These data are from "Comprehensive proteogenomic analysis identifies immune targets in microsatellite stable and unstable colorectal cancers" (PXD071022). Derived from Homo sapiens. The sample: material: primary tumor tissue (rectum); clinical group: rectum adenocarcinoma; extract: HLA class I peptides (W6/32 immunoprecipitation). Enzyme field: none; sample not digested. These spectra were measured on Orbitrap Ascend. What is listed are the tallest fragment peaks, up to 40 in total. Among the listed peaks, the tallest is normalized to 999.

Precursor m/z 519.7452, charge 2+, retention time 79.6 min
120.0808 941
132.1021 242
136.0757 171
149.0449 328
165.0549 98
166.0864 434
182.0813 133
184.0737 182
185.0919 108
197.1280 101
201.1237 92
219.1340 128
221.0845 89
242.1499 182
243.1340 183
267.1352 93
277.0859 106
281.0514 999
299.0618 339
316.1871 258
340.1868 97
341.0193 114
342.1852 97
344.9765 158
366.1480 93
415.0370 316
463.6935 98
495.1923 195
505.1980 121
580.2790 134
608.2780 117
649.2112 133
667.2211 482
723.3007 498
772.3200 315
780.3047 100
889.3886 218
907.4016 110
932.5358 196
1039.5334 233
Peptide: FAM(+15.99)EIDPSL (confidence 0.99)
Formula: C46H71N9O16S | Backbone bonds with an ion: 6 of 8 | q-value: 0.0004 | Protein match: ATPase GET3 (GET3, O43681) | Neutral mass: 1037.476 Da | Residues whose order the peaks leave open: F1-M3
Marked peaks:
120.0808 941 imm F
132.1021 242 y1
136.0757 171 ?
149.0449 328 ?
165.0549 98 ?
166.0864 434 ?
182.0813 133 ?
184.0737 182 ?
185.0919 108 ?
197.1280 101 ?
201.1237 92 y2-H2O
219.1340 128 y2
221.0845 89 ?
242.1499 182 ?
243.1340 183 ?
267.1352 93 ?
277.0859 106 ?
281.0514 999 ?
299.0618 339 ?
316.1871 258 y3
340.1868 97 ?
341.0193 114 ?
342.1852 97 ?
344.9765 158 ?
366.1480 93 b3
415.0370 316 ?
463.6935 98 ?
495.1923 195 b4
505.1980 121 int(M(+15.99)EID)
580.2790 134 a5
608.2780 117 b5
649.2112 133 ?
667.2211 482 ?
723.3007 498 b6
772.3200 315 ?
780.3047 100 ?
889.3886 218 ?
907.4016 110 ?
932.5358 196 ?
1039.5334 233 ?